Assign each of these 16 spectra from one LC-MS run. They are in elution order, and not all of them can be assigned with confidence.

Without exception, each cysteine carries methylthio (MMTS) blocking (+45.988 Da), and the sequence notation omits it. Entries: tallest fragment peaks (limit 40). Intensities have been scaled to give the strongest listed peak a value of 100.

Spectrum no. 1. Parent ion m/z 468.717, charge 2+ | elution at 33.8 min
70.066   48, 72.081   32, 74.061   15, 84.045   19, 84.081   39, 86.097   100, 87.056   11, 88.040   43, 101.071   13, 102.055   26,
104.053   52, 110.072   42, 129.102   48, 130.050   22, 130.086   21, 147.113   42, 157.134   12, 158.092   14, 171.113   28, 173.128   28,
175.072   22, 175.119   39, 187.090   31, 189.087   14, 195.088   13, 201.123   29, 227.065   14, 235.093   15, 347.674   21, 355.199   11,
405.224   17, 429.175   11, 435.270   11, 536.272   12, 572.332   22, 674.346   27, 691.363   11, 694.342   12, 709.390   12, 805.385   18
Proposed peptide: MMDNQAVK
Assignment confidence: 0.90
Order taken from the database: D3-V7
What each peak is:
| m/z | ion |
|---|---|
| 72.081 | imm(V) |
| 84.045 | imm(Q-NH3) |
| 84.081 | imm(K-NH3) |
| 87.056 | imm(N) |
| 88.040 | imm(D) |
| 101.071 | imm(Q) |
| 104.053 | imm(M) |
| 129.102 | y1-H2O |
| 130.086 | y1-NH3 |
| 147.113 | y1 |
| 235.093 | a2 |
| 429.175 | internal DNQA |
| 674.346 | y6 |
| 805.385 | y7 |

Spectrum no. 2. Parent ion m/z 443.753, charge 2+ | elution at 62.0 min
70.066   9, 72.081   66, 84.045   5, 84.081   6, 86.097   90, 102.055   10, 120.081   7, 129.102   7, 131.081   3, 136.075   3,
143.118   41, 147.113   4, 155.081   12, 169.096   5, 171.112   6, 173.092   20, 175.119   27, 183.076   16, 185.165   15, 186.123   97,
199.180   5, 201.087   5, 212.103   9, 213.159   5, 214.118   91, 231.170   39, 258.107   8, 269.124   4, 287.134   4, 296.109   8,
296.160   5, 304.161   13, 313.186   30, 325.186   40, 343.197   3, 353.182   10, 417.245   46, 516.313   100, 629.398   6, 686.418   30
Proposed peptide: EAGIVLER
Assignment confidence: 0.99
Order taken from the database: E1-A2
What each peak is:
| m/z | ion |
|---|---|
| 72.081 | imm(V) |
| 84.045 | imm(E-H2O) |
| 86.097 | imm(L/I) |
| 102.055 | a1 |
| 143.118 | internal GI-CO |
| 171.112 | internal GI |
| 173.092 | a2 |
| 175.119 | y1 |
| 183.076 | b2-H2O |
| 185.165 | internal IV-CO |
| 201.087 | b2 |
| 213.159 | internal IV |
| 258.107 | b3 |
| 287.134 | y2-NH3 |
| 304.161 | y2 |
| 353.182 | b4-H2O |
| 417.245 | y3 |
| 516.313 | y4 |
| 629.398 | y5 |
| 686.418 | y6 |

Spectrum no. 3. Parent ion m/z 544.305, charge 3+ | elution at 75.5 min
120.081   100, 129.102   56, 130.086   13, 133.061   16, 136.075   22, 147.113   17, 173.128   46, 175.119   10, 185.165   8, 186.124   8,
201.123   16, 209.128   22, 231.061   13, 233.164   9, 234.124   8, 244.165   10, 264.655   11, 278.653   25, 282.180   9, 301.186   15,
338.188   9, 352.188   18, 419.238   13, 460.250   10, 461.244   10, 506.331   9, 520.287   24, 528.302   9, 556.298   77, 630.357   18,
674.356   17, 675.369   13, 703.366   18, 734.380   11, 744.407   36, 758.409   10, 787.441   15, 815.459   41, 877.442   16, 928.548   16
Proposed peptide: RVYHFIATQTLGPK
Assignment confidence: 0.99
Order taken from the database: R1-Y3, A7-L11
What each peak is:
| m/z | ion |
|---|---|
| 120.081 | b2-NH3(2+) |
| 129.102 | y1-H2O |
| 130.086 | y1-NH3 |
| 136.075 | imm(Y) |
| 147.113 | y1 |
| 244.165 | y2 |
| 278.653 | b4(2+) |
| 301.186 | y3 |
| 352.188 | b5(2+) |
| 419.238 | b3 |
| 528.302 | a4 |
| 556.298 | b4 |
| 675.369 | a5 |
| 703.366 | b5 |
| 815.459 | y8 |
| 928.548 | y9 |

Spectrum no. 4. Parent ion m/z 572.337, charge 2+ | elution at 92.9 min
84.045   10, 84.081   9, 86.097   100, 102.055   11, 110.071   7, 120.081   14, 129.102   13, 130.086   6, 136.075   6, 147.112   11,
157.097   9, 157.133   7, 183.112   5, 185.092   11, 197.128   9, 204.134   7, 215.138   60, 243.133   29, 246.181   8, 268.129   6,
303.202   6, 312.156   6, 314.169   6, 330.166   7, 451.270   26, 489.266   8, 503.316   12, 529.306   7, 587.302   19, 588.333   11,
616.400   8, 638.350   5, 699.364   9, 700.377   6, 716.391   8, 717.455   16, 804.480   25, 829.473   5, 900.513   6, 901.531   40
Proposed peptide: LEPSTIASVVK
Assignment confidence: 0.99
Order taken from the database: L1-E2, A7-V9
What each peak is:
| m/z | ion |
|---|---|
| 84.045 | imm(E-H2O) |
| 84.081 | imm(K-NH3) |
| 86.097 | imm(L/I) |
| 102.055 | imm(E) |
| 129.102 | y1-H2O |
| 130.086 | y1-NH3 |
| 147.112 | y1 |
| 157.097 | internal PS-CO |
| 185.092 | internal PS |
| 215.138 | a2 |
| 243.133 | b2 |
| 246.181 | y2 |
| 451.270 | y9(2+) |
| 503.316 | y5 |
| 616.400 | y6 |
| 717.455 | y7 |
| 804.480 | y8 |
| 901.531 | y9 |

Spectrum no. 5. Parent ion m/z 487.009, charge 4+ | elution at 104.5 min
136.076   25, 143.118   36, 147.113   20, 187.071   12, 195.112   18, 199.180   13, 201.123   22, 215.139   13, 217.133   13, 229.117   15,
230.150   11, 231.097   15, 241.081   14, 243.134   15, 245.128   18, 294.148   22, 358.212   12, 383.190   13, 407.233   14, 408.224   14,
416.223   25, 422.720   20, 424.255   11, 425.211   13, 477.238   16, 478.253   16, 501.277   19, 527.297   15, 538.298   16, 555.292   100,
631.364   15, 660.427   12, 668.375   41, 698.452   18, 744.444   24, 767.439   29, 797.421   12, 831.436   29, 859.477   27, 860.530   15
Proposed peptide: EAKPFLEEGISSHLIM(+15.99)K
Assignment confidence: 0.90
Order taken from the database: E1-E7, G9-I10, S11-L14
What each peak is:
| m/z | ion |
|---|---|
| 147.113 | y1 |
| 230.150 | y2-CH4SO |
| 294.148 | y2 |
| 358.212 | internal PFL |
| 407.233 | y3 |
| 408.224 | b7(2+) |
| 416.223 | y7(2+) |
| 425.211 | internal ISSH |
| 501.277 | y9(2+) |
| 555.292 | b5-H2O |
| 668.375 | b6-H2O |
| 767.439 | y7-CH4SO |
| 797.421 | b7-H2O |
| 831.436 | y7 |

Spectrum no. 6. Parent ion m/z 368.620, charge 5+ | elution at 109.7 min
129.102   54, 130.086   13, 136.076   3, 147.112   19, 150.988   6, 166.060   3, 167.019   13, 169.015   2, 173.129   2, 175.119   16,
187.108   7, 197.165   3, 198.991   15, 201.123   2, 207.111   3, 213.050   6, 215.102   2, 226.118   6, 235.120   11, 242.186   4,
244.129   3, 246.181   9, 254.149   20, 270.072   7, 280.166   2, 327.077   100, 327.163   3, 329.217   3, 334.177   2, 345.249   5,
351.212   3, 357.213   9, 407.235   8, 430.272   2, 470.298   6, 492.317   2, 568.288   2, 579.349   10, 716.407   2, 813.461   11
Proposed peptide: LKIDVTDKIPHSFVVK
Assignment confidence: 0.99
Order taken from the database: L1-K2, I3-D4, V5-I9
What each peak is:
| m/z | ion |
|---|---|
| 129.102 | y1-H2O |
| 130.086 | y1-NH3 |
| 147.112 | y1 |
| 173.129 | y3(2+) |
| 242.186 | b2 |
| 246.181 | y2 |
| 334.177 | internal SFV |
| 345.249 | y3 |
| 357.213 | internal KID |
| 407.235 | y7(2+) |
| 470.298 | b4 |
| 492.317 | y4 |
| 568.288 | internal PHSFV |
| 579.349 | y5 |
| 716.407 | y6 |
| 813.461 | y7 |

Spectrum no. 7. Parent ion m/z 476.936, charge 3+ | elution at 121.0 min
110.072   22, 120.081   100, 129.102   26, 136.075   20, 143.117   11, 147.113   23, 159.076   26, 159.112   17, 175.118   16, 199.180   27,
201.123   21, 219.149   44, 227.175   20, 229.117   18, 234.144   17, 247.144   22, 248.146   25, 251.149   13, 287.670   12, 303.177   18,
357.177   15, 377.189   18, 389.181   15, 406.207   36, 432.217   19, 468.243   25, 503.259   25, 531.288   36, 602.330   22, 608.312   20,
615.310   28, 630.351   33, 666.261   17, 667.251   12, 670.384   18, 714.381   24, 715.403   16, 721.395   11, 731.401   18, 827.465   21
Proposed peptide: KYNPVIVFSFSK
Assignment confidence: 0.99
Order taken from the database: K1-N3, S9-F10
What each peak is:
| m/z | ion |
|---|---|
| 120.081 | imm(F) |
| 129.102 | y1-H2O |
| 136.075 | imm(Y) |
| 147.113 | y1 |
| 219.149 | internal VF-CO |
| 234.144 | y2 |
| 247.144 | internal VF |
| 389.181 | b3-NH3 |
| 406.207 | b3 |
| 468.243 | y4 |
| 503.259 | b4 |
| 602.330 | b5 |
| 615.310 | y5 |
| 714.381 | y6 |
| 827.465 | y7 |

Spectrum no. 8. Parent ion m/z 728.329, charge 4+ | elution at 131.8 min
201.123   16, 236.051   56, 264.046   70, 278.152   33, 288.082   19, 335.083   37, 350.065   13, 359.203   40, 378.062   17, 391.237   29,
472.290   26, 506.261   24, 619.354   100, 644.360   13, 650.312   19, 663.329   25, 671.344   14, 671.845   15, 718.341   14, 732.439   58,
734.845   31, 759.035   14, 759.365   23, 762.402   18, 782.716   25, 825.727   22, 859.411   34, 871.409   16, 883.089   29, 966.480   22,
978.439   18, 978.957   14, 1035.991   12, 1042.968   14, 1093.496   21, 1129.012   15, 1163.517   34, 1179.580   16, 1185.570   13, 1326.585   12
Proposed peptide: NCATEAGFFAIRDDRDHINPDDLMK
Assignment confidence: 0.90
Order taken from the database: N1-C2, G7-D13, D14-N19, P20-D21, M24-K25
What each peak is:
| m/z | ion |
|---|---|
| 236.051 | a2 |
| 264.046 | b2 |
| 278.152 | y2 |
| 335.083 | b3 |
| 391.237 | y3 |
| 506.261 | y4 |
| 718.341 | y6 |
| 734.845 | y12(2+) |
| 759.035 | y19(3+) |
| 759.365 | y19(3+) 13C |
| 782.716 | y20(3+) |
| 825.727 | y21(3+) |
| 859.411 | y22(3+) |
| 883.089 | y23(3+) |

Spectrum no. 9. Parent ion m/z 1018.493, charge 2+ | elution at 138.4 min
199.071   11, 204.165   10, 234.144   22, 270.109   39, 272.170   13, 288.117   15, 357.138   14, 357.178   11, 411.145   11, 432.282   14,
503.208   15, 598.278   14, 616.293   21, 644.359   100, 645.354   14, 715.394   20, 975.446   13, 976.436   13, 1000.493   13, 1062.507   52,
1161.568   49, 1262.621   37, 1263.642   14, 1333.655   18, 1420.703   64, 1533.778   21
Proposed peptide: DTASQISATVSEMAPDVVSK
Assignment confidence: 0.99
Order taken from the database: D1-A3, S4-Q5, S11-M13, P15-D16, S19-K20
What each peak is:
| m/z | ion |
|---|---|
| 199.071 | b2-H2O |
| 234.144 | y2 |
| 270.109 | b3-H2O |
| 288.117 | b3 |
| 357.138 | b4-H2O |
| 432.282 | y4 |
| 503.208 | b5 |
| 598.278 | b6-H2O |
| 616.293 | b6 |
| 644.359 | y6 |
| 715.394 | y7 |
| 1062.507 | y10 |
| 1161.568 | y11 |
| 1262.621 | y12 |
| 1333.655 | y13 |
| 1420.703 | y14 |
| 1533.778 | y15 |

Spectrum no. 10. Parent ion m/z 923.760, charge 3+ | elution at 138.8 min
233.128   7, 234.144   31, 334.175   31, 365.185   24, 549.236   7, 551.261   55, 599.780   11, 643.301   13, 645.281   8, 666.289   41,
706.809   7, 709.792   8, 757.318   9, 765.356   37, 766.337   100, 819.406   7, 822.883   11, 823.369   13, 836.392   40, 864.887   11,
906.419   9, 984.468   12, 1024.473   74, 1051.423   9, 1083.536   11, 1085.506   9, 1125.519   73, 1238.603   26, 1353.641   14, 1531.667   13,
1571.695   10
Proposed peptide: IGYFTQHHVDSMDLTTSAVDWMSK
Assignment confidence: 0.99
Order taken from the database: I1-Y3, F4-H8, T16-S17, S23-K24
What each peak is:
| m/z | ion |
|---|---|
| 234.144 | y2 |
| 334.175 | b3 |
| 365.185 | y3 |
| 551.261 | y4 |
| 599.780 | b10(2+) |
| 643.301 | b11(2+) |
| 666.289 | y5 |
| 757.318 | b13-H2O(2+) |
| 765.356 | y6 |
| 766.337 | b13(2+) |
| 822.883 | b14(2+) |
| 836.392 | y7 |
| 864.887 | b15-NH3(2+) |
| 984.468 | b8 |
| 1024.473 | y9 |
| 1083.536 | b9 |
| 1125.519 | y10 |
| 1238.603 | y11 |
| 1353.641 | y12 |
| 1531.667 | b13 |
| 1571.695 | y14 |

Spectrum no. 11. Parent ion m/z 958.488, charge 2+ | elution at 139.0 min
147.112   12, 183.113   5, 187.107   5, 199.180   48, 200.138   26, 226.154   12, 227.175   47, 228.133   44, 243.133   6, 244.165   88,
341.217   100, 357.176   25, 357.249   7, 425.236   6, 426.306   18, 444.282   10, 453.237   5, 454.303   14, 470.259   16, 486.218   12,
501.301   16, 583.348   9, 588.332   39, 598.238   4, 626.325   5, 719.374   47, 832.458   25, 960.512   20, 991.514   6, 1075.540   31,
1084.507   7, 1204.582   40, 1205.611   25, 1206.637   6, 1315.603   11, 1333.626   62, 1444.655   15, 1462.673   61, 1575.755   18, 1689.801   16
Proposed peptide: LLNLEEEDQIMSGSLPK
Assignment confidence: 0.50
Alternatives: LLNLEEEDQIMSGSIPK, probability 0.50
These differ only by I and L, which have the same mass.
What each peak is, assuming the first:
| m/z | ion |
|---|---|
| 147.112 | y1 |
| 199.180 | a2 |
| 200.138 | internal LN-CO |
| 226.154 | y2-H2O |
| 227.175 | b2 |
| 228.133 | internal LN |
| 243.133 | internal LE |
| 244.165 | y2 |
| 341.217 | b3 |
| 357.176 | internal NLE |
| 357.249 | y3 |
| 426.306 | a4 |
| 444.282 | y4 |
| 454.303 | b4 |
| 470.259 | internal LNLE |
| 486.218 | internal NLEE |
| 501.301 | y5 |
| 583.348 | b5 |
| 588.332 | y6 |
| 719.374 | y7 |
| 832.458 | y8 |
| 960.512 | y9 |
| 1075.540 | y10 |
| 1084.507 | b9 |
| 1204.582 | y11 |
| 1315.603 | y12-H2O |
| 1333.626 | y12 |
| 1444.655 | y13-H2O |
| 1462.673 | y13 |
| 1575.755 | y14 |
| 1689.801 | y15 |

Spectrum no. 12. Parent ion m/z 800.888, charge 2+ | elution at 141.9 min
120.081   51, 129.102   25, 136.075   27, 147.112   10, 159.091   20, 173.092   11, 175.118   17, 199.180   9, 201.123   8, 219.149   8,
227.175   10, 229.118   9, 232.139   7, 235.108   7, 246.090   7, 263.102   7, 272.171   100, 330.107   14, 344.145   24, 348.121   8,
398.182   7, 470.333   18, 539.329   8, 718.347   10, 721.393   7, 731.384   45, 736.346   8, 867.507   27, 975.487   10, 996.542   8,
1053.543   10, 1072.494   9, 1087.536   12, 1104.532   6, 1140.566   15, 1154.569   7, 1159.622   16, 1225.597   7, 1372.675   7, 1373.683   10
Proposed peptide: MSELSTSFAFIDPR
Assignment confidence: 0.90
Order taken from the database: M1-E3, T6-D12
What each peak is:
| m/z | ion |
|---|---|
| 120.081 | imm(F) |
| 175.118 | y1 |
| 272.171 | y2 |
| 348.121 | b3 |
| 1053.543 | y9 |
| 1140.566 | y10 |
Another precursor seems to contribute: IDDVYEPWNPLIK (2+), giving y1 147.112, b2 229.118, b3 344.145, y4 470.333, y7 867.507, y8 996.542

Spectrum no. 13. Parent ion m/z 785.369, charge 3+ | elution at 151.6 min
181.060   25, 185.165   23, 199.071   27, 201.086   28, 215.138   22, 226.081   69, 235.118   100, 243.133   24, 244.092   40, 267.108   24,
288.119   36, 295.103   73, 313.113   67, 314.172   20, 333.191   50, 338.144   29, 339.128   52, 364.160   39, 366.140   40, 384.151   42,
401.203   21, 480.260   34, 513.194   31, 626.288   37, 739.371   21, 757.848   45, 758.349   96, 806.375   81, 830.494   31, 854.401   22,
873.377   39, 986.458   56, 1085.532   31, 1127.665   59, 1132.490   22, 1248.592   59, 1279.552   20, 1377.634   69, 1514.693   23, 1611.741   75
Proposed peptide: ENSAEIVPHEYVLDYDFWK
Assignment confidence: 0.99
Order taken from the database: E1-N2, S3-V7, Y15-D16, W18-K19
What each peak is:
| m/z | ion |
|---|---|
| 201.086 | internal AE |
| 215.138 | internal EI-CO |
| 226.081 | b2-H2O |
| 235.118 | internal PH |
| 243.133 | internal EI |
| 244.092 | b2 |
| 267.108 | internal HE |
| 288.119 | internal SAE |
| 313.113 | b3-H2O |
| 314.172 | internal AEI |
| 333.191 | y2 |
| 364.160 | internal PHE |
| 384.151 | b4-H2O |
| 401.203 | internal SAEI |
| 480.260 | y3 |
| 513.194 | b5-H2O |
| 626.288 | internal PHEYV |
| 739.371 | internal PHEYVL |
| 757.848 | y11(2+) |
| 758.349 | y5 |
| 806.375 | y12(2+) |
| 873.377 | y6 |
| 986.458 | y7 |
| 1085.532 | y8 |
| 1248.592 | y9 |
| 1377.634 | y10 |
| 1514.693 | y11 |
| 1611.741 | y12 |

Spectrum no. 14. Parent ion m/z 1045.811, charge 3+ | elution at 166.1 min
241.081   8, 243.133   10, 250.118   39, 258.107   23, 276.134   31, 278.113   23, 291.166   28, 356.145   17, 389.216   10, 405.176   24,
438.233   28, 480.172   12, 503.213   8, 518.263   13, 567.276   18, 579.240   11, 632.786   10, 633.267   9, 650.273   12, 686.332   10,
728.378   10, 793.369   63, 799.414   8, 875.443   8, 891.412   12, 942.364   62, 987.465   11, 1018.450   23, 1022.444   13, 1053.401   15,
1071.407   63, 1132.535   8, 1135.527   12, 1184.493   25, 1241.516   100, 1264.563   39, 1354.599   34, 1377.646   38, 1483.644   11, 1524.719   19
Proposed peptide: NYSDVAKEDLELFQELGIECPEEFSGK
Assignment confidence: 0.99
Order taken from the database: N1-Y2, S3-D4, K7-D9, P21-E22, S25-K27
What each peak is:
| m/z | ion |
|---|---|
| 243.133 | internal LE |
| 250.118 | a2 |
| 258.107 | internal QE |
| 276.134 | internal FQ |
| 278.113 | b2 |
| 291.166 | y3 |
| 356.145 | internal PEE |
| 389.216 | internal LFQ |
| 405.176 | internal FQE |
| 438.233 | y4 |
| 480.172 | b4 |
| 503.213 | b9-NH3(2+) |
| 518.263 | internal ELFQ |
| 567.276 | y5 |
| 579.240 | b5 |
| 632.786 | b11(2+) |
| 650.273 | b6 |
| 793.369 | y7 |
| 891.412 | b15(2+) |
| 942.364 | y8 |
| 1022.444 | b9 |
| 1053.401 | y9-H2O |
| 1071.407 | y9 |
| 1135.527 | b10 |
| 1184.493 | y10 |
| 1241.516 | y11 |
| 1264.563 | b11 |
| 1354.599 | y12 |
| 1377.646 | b12 |
| 1483.644 | y13 |
| 1524.719 | b13 |

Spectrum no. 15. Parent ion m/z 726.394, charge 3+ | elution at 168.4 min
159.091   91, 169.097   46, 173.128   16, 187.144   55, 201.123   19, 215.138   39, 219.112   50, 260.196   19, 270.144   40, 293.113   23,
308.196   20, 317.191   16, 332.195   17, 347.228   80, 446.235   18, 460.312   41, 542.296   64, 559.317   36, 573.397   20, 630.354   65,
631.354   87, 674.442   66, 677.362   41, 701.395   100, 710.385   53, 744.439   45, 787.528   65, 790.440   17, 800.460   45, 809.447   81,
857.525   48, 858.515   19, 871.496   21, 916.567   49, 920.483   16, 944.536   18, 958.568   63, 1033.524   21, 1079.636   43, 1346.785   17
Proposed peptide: KFGGSSILENWTLLWNALK
Assignment confidence: 0.45
Alternatives: KFGGSSLLENWTLLWNALK, probability 0.45
These differ only by I and L, which have the same mass.
What each peak is, assuming the first:
| m/z | ion |
|---|---|
| 159.091 | imm(W) |
| 260.196 | y2 |
| 631.354 | y5 |
| 677.362 | b7 |
| 744.439 | y6 |
| 790.440 | b8 |
| 857.525 | y7 |
| 958.568 | y8 |
| 1033.524 | b10 |

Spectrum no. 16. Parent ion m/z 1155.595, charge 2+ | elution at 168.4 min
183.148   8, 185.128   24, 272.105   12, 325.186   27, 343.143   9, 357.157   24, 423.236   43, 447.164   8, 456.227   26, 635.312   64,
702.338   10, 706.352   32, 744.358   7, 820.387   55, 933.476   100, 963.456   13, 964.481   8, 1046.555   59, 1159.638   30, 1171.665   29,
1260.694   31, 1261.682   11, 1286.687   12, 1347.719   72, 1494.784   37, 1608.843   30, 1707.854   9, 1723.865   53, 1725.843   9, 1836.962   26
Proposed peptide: AIMSALDNFSTLILNAPDFTR
Assignment confidence: 0.99
Order taken from the database: A1-I2, M3-A5, P17-D18, F19-R21
What each peak is:
| m/z | ion |
|---|---|
| 185.128 | b2 |
| 423.236 | y3 |
| 456.227 | b5-H2O |
| 635.312 | y5 |
| 702.338 | b7 |
| 706.352 | y6 |
| 820.387 | y7 |
| 933.476 | y8 |
| 963.456 | b9 |
| 1046.555 | y9 |
| 1159.638 | y10 |
| 1260.694 | y11 |
| 1347.719 | y12 |
| 1494.784 | y13 |
| 1608.843 | y14 |
| 1723.865 | y15 |
| 1836.962 | y16 |

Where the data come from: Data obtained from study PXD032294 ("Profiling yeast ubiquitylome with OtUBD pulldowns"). Species sampled: Saccharomyces cerevisiae. Recorded for this sample: material: whole cell lysate, affinity pulldown eluate; medium: YPD; time: mid-exponential phase. The enzyme used for digestion was trypsin. Measurements were performed with Q Exactive as the instrument.